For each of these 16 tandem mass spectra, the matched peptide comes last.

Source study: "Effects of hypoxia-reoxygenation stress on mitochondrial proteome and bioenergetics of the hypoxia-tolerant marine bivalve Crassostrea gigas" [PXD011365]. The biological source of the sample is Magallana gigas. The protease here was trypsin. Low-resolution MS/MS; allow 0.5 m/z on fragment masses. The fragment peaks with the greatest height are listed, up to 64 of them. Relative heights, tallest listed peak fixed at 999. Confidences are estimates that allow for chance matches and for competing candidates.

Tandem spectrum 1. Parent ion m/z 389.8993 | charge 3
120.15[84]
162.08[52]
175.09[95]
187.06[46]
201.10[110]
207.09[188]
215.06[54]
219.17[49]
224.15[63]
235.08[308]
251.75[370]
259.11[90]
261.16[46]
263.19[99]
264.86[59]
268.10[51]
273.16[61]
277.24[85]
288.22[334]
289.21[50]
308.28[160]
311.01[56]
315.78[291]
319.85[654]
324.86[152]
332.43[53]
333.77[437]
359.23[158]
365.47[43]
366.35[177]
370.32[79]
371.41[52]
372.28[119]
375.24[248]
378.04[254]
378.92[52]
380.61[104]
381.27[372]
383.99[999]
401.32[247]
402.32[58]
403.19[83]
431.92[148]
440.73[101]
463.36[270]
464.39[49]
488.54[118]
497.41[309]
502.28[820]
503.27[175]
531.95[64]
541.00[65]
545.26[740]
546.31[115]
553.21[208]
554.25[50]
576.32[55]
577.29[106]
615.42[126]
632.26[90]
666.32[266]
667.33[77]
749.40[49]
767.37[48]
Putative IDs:
#1 SSGHALITILR (prob. 0.99)
Ion assignments:
288.22	y2
401.32	y3
201.10	y3(2+)
502.28	y4
251.75	y4(2+)
615.42	y5
308.28	y5(2+)
541.00	y10(2+)
553.21	b6
277.24	b6(2+)
666.32	b7
333.77	b7(2+)
767.37	b8
440.73	b9(2+)
268.10	b6-18(2+)
324.86	b7-18(2+)
749.40	b8-18
375.24	b8-18(2+)
431.92	b9-18(2+)
175.09	y1 or b2
497.41	y9(2+) or b10(2+)
402.32	y3 13C
503.27	y4 13C
554.25	b6 13C
667.33	b7 13C

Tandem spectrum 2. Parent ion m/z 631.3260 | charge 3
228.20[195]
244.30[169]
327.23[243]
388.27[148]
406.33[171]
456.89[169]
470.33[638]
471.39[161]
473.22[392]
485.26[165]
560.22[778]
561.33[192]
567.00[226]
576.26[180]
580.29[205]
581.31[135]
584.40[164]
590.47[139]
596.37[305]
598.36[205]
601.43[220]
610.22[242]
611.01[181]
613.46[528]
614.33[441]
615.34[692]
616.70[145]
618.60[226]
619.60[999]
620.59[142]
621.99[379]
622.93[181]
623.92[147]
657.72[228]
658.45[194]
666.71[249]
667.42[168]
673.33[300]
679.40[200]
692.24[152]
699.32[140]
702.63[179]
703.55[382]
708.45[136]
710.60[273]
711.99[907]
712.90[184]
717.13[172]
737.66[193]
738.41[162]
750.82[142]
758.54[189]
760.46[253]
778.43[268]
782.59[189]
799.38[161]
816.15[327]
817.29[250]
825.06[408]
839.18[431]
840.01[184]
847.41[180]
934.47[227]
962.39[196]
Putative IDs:
#1 DKIIPYSIDSSLSNDPK (prob. 0.99)
Ion assignments:
473.22	y4
560.22	y5
673.33	y6
760.46	y7
847.41	y8
962.39	y9
711.99	y13(2+)
470.33	b4
567.00	b10(2+)
610.22	b11(2+)
710.60	b13(2+)
799.38	b7-18
456.89	b8-18(2+)
601.43	b11-18(2+)
758.54	b14-18(2+)
825.06	y15(2+) or b15(2+)
471.39	b4 13C
561.33	y5 13C

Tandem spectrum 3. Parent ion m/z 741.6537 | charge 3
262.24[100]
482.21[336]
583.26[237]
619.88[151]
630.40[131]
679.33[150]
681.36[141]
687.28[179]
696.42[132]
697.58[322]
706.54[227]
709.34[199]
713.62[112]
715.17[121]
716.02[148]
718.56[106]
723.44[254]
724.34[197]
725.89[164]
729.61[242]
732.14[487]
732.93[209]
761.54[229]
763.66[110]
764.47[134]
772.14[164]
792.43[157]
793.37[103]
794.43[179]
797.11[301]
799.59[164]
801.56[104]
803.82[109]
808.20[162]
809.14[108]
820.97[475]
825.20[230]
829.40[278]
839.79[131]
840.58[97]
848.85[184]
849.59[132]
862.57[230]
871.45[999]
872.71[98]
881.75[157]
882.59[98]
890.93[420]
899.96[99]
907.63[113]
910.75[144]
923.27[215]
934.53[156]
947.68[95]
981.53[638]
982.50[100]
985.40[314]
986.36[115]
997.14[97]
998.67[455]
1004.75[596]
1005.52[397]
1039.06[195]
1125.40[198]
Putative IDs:
#1 QM[Oxidation]FEELESDLC[Carbamidomethyl]EITGYDK (prob. 0.99)
Ion assignments:
262.24	y2
482.21	y4
583.26	y5
696.42	y6
985.40	y8
772.14	y13(2+)
681.36	b5
794.43	b6
923.27	b7
1125.40	b9
619.88	b10(2+)
764.47	b12(2+)
820.97	b13(2+)
871.45	b14(2+)
899.96	b15(2+)
981.53	b16(2+)
679.33	y6-17
890.93	b15-18(2+)
1039.06	b17(2+) or y17-18(2+)
986.36	y8 13C

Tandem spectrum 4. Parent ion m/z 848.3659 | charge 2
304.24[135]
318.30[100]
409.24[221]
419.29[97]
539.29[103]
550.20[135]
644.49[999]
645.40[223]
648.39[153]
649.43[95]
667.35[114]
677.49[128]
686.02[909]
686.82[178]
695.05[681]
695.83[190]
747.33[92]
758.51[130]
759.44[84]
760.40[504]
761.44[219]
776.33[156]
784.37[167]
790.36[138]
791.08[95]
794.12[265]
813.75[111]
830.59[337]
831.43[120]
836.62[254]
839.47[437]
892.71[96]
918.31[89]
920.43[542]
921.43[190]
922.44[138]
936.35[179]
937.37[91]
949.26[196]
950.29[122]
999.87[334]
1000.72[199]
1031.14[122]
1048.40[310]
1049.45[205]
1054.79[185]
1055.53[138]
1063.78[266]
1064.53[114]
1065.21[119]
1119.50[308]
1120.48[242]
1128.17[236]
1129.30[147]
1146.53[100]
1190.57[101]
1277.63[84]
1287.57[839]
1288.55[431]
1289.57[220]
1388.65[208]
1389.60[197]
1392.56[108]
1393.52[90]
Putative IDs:
#1 FC[Carbamidomethyl]TPAAQC[Carbamidomethyl]PIMDER (prob. 0.99)
Ion assignments:
304.24	y2
419.29	y3
550.20	y4
760.40	y6
920.43	y7
1048.40	y8
1119.50	y9
1190.57	y10
1287.57	y11
644.49	y11(2+)
1388.65	y12
695.05	y12(2+)
409.24	b3
648.39	b6
776.33	b7
936.35	b8
1146.53	b10
1277.63	b11
1392.56	b12
686.02	y12-18(2+)
918.31	b8-18
839.47	precursor-18(2+)
761.44	y6 13C
921.43	y7 13C
937.37	b8 13C
1049.45	y8 13C
1120.48	y9 13C
1288.55	y11 13C
1389.60	y12 13C
1393.52	b12 13C

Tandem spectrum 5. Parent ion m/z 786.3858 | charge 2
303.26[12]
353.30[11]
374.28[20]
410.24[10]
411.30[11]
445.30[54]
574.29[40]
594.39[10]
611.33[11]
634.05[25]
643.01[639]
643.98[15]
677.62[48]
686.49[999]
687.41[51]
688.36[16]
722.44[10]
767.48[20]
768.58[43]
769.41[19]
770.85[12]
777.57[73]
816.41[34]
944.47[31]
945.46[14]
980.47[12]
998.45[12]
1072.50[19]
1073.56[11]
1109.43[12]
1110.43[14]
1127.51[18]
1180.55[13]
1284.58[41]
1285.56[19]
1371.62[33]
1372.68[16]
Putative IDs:
#1 TVSPDQQELEAAQR (prob. 0.99)
Ion assignments:
445.30	y4
574.29	y5
687.41	y6
816.41	y7
944.47	y8
1284.58	y11
643.01	y11(2+)
1371.62	y12
686.49	y12(2+)
998.45	b9
1127.51	b10
980.47	b9-18
1180.55	b11-18
777.57	precursor-18(2+)
688.36	y6 13C
945.46	y8 13C
1285.56	y11 13C
1372.68	y12 13C

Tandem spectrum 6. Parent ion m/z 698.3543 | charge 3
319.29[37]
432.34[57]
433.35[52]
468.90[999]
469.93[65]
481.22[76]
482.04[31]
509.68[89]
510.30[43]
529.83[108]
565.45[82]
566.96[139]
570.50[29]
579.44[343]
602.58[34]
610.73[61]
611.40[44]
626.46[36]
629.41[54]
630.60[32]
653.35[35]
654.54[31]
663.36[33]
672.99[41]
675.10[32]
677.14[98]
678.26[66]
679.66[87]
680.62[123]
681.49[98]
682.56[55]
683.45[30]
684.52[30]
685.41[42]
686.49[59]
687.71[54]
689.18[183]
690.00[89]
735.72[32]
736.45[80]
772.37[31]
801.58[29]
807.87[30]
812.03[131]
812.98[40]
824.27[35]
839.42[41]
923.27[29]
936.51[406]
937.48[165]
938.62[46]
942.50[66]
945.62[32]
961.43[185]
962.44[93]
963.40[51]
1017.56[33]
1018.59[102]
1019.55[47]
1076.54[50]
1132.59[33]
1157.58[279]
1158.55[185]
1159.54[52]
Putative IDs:
#1 NPTPDPNPQPVPPLPDNQR (prob. 0.90)
Ion assignments:
629.41	y5
839.42	y7
936.51	y8
468.90	y8(2+)
1132.59	y10
566.96	y10(2+)
679.66	y12(2+)
961.43	b9
529.83	b10(2+)
1157.58	b11
579.44	b11(2+)
611.40	y5-18
1018.59	y9-17
937.48	y8 13C
962.44	b9 13C
1019.55	y9-17 13C
1158.55	b11 13C

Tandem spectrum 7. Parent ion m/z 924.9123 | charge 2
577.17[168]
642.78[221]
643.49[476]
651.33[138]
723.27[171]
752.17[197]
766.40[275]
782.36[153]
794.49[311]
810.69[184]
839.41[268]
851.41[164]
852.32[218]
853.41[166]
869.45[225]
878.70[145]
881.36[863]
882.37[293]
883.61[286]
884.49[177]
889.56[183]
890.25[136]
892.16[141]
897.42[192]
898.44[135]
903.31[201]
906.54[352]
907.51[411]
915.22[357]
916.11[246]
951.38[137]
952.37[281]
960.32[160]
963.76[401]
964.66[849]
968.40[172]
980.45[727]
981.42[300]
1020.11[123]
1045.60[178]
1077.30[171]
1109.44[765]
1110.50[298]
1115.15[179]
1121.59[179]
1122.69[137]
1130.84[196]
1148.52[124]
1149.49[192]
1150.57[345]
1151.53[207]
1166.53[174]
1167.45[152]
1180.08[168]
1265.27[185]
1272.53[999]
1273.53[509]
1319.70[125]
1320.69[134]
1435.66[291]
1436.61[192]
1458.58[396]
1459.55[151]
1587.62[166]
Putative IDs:
#1 FNEGEYEVDDYEIVK (prob. 0.99)
Ion assignments:
651.33	y5
766.40	y6
881.36	y7
980.45	y8
1109.44	y9
1272.53	y10
1458.58	y12
1587.62	y13
794.49	y13(2+)
577.17	b5
968.40	b8
723.27	b6-17
852.32	b7-17
951.38	b8-17
851.41	y14(2+) or b7-18
882.37	y7 13C
981.42	y8 13C
1110.50	y9 13C
1273.53	y10 13C
1459.55	y12 13C

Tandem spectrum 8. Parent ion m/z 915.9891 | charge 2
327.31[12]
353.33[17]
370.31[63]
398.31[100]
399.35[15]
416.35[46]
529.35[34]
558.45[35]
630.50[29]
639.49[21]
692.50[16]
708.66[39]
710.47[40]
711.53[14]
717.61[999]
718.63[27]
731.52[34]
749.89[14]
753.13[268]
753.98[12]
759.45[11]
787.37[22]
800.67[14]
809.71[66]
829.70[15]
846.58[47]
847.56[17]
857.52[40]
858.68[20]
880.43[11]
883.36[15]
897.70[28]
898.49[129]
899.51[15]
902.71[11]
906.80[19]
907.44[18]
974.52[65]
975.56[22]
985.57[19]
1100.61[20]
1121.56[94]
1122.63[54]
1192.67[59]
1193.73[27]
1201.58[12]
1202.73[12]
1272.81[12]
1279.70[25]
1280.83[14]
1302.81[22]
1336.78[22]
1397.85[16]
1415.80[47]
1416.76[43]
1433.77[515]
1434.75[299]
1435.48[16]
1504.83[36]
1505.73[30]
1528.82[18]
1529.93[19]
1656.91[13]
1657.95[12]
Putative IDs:
#1 GGVLAPGSAFQDTTLLQR (prob. 0.99)
Ion assignments:
416.35	y3
529.35	y4
630.50	y5
731.52	y6
846.58	y7
974.52	y8
1121.56	y9
1192.67	y10
1279.70	y11
1336.78	y12
1433.77	y13
717.61	y13(2+)
1504.83	y14
753.13	y14(2+)
809.71	y15(2+)
327.31	b4
398.31	b5
639.49	b8
710.47	b9
857.52	b10
985.57	b11
1100.61	b12
1302.81	b14
1528.82	b16
1656.91	b17
370.31	a5
711.53	b9 13C
847.56	y7 13C
858.68	b10 13C
975.56	y8 13C
1122.63	y9 13C
1193.73	y10 13C
1280.83	y11 13C
1434.75	y13 13C
1505.73	y14 13C
1529.93	b16 13C
1657.95	b17 13C

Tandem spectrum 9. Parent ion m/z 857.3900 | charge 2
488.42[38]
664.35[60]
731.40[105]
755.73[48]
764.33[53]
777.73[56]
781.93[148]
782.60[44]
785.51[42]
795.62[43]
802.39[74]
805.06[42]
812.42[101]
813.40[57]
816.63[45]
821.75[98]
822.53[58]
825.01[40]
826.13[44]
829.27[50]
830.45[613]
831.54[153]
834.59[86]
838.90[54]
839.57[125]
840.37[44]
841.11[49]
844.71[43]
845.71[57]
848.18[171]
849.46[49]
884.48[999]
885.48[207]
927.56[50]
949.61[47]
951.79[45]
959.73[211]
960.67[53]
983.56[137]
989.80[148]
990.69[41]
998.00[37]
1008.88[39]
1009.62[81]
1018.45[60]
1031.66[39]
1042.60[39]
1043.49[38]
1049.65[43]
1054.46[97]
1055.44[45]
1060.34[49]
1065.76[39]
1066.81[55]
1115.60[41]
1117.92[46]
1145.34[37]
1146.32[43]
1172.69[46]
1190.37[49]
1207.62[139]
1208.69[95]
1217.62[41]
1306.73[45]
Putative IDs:
#1 GEFYYAVPGMYGGFR (prob. 0.99)
Ion assignments:
884.48	y8
983.56	y9
1054.46	y10
1217.62	y11
731.40	b6
830.45	b7
927.56	b8
1115.60	b10
812.42	b7-18
813.40	b7-18 13C
831.54	b7 13C
885.48	y8 13C
1055.44	y10 13C

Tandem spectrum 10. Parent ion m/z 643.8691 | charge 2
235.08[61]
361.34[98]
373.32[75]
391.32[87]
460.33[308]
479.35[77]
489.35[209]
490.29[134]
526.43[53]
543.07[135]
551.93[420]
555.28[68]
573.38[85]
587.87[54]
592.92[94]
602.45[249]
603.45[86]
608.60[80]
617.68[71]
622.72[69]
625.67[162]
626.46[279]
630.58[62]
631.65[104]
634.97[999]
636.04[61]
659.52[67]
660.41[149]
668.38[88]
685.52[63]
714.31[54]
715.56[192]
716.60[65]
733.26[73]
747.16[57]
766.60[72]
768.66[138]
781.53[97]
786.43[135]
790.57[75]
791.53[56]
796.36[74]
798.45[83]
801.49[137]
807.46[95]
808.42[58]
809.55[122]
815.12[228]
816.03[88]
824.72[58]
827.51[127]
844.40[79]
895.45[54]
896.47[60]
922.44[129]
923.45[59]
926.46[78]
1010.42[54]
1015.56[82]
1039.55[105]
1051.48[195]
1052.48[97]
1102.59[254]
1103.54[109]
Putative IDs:
#1 VATTIDLISPTR (prob. 0.90)
Ion assignments:
460.33	y4
573.38	y5
801.49	y7
1015.56	y9
714.31	b7
827.51	b8
555.28	y5-18
668.38	y6-18
809.55	b8-18
634.97	precursor-18(2+)

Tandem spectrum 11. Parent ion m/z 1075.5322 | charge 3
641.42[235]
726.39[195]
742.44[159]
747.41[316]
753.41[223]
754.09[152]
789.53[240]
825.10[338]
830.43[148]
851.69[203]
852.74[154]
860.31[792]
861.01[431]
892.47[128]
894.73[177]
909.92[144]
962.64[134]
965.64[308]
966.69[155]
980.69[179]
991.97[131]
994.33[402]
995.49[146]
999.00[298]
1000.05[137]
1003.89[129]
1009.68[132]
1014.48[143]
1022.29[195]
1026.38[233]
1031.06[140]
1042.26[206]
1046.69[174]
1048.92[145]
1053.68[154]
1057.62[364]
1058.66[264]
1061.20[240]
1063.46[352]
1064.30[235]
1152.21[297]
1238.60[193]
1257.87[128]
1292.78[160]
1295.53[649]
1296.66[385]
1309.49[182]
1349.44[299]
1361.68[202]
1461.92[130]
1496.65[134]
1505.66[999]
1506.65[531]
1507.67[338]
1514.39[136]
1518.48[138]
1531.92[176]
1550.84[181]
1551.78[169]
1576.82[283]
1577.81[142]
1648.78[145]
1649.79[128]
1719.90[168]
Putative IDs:
#1 KAEQALTSGNLDKEYAPIGGTPEFC[Carbamidomethyl]LESAK (prob. 0.90)
Ion assignments:
1238.60	y11
1295.53	y12
1505.66	y14
753.41	y14(2+)
1576.82	y15
999.00	y18(2+)
1292.78	y24(2+)
1349.44	y25(2+)
641.42	b6
742.44	b7
1648.78	b15
825.10	b15(2+)
1719.90	b16
860.31	b16(2+)
965.64	b18(2+)
994.33	b19(2+)
1296.66	y12 13C
1506.65	y14 13C
1577.81	y15 13C
1649.79	b15 13C

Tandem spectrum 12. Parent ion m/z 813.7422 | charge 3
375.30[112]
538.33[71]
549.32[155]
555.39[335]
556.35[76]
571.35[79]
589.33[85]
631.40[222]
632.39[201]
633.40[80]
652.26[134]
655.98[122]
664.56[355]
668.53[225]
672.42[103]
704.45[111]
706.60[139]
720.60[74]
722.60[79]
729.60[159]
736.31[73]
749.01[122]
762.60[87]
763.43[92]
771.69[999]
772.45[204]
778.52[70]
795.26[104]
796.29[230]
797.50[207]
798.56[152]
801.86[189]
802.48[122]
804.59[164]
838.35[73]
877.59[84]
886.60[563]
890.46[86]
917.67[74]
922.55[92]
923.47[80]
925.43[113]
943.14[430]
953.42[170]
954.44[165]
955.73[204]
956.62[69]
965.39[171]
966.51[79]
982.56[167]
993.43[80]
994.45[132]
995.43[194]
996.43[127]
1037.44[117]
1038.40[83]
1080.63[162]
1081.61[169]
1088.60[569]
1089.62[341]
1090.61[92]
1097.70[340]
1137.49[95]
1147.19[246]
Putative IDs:
#1 LFGGSLEEYC[Carbamidomethyl]EATGQEIPLVVK (prob. 0.90)
Ion assignments:
555.39	y5
668.53	y6
925.43	y8
982.56	y9
722.60	y13(2+)
375.30	b4
704.45	b7
729.60	b13(2+)
886.60	b16(2+)
943.14	b17(2+)
1097.70	b20(2+)
1147.19	b21(2+)
538.33	y5-17
720.60	b13-18(2+)
749.01	b14-18(2+)
877.59	b16-18(2+)
1088.60	b20-18(2+)
556.35	y5 13C

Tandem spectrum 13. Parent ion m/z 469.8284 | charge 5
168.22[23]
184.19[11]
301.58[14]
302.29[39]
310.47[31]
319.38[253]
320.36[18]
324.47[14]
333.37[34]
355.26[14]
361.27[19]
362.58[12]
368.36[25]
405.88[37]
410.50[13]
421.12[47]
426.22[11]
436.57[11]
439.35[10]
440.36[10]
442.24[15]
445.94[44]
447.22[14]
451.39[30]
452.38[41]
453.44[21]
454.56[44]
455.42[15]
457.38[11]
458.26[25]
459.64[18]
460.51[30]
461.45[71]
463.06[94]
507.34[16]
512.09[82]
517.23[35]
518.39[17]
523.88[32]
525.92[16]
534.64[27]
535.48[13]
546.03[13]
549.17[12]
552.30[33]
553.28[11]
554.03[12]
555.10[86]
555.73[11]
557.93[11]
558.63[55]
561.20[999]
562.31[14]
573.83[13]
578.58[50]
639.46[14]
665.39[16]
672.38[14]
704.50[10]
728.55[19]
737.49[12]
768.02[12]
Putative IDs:
#1 DWHLIPKEEEEEFC[Carbamidomethyl]KIDK (prob. 0.95)
Ion assignments:
405.88	y6(2+)
561.20	y13(3+)
302.29	b2
552.30	b4
333.37	b5(2+)
445.94	b7(2+)
555.10	y13-18(3+)
421.12	b3-18
553.28	b4 13C

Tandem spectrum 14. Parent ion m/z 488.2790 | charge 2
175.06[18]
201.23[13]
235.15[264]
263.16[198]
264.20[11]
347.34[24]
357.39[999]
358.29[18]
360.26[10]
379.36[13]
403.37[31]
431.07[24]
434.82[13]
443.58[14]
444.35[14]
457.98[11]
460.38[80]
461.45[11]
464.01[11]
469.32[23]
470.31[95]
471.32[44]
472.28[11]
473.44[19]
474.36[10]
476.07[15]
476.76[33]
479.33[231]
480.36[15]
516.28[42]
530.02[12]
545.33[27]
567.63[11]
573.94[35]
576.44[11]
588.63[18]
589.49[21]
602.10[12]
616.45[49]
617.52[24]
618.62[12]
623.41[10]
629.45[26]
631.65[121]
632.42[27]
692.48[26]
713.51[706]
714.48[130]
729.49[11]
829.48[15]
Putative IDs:
#1 DFPGVLSLK (prob. 0.99)
Ion assignments:
347.34	y3
460.38	y4
616.45	y6
713.51	y7
357.39	y7(2+)
431.07	y8(2+)
263.16	b2
516.28	b5
629.45	b6
235.15	a2
479.33	precursor-18(2+)
461.45	y4 13C
617.52	y6 13C
714.48	y7 13C

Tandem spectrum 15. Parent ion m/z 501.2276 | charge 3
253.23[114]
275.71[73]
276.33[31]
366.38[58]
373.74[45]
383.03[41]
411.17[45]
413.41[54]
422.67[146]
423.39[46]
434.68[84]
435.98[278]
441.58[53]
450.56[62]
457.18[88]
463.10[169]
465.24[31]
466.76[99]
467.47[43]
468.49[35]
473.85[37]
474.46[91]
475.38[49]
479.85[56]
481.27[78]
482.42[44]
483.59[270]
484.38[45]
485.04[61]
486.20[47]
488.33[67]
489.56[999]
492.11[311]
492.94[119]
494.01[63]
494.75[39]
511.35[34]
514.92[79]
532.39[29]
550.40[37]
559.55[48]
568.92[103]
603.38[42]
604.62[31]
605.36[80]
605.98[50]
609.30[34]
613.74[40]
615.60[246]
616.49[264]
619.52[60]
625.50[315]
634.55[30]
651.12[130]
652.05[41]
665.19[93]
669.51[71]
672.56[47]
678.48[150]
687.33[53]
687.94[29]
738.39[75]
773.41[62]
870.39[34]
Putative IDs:
#1 DHLDQEVDHHEK (prob. 0.99)
Ion assignments:
413.41	y3
550.40	y4
665.19	y5
511.35	y8(2+)
568.92	y9(2+)
625.50	y10(2+)
253.23	b2
366.38	b3
481.27	b4
609.30	b5
738.39	b6
678.48	b11(2+)
616.49	y10-18(2+)
463.10	y11(3+) or b4-18

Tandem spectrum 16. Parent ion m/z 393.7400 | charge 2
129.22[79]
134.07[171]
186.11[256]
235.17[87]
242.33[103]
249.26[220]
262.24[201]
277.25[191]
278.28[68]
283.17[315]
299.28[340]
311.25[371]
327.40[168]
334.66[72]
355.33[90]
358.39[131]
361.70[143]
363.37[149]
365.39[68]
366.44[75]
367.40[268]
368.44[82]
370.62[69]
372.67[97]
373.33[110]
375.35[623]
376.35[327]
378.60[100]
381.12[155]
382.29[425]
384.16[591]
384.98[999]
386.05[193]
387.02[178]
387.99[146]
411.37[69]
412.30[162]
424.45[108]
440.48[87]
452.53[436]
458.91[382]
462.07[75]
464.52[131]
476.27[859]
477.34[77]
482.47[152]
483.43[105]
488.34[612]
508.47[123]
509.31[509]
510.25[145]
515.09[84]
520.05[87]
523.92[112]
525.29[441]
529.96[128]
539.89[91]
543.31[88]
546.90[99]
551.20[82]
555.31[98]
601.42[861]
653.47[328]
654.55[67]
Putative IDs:
#1 ANLLLKD (prob. 0.99)
Ion assignments:
134.07	y1
262.24	y2
375.35	y3
488.34	y4
601.42	y5
358.39	y6(2+)
186.11	b2
299.28	b3
412.30	b4
525.29	b5
653.47	b6
384.98	precursor-18(2+)
654.55	b6 13C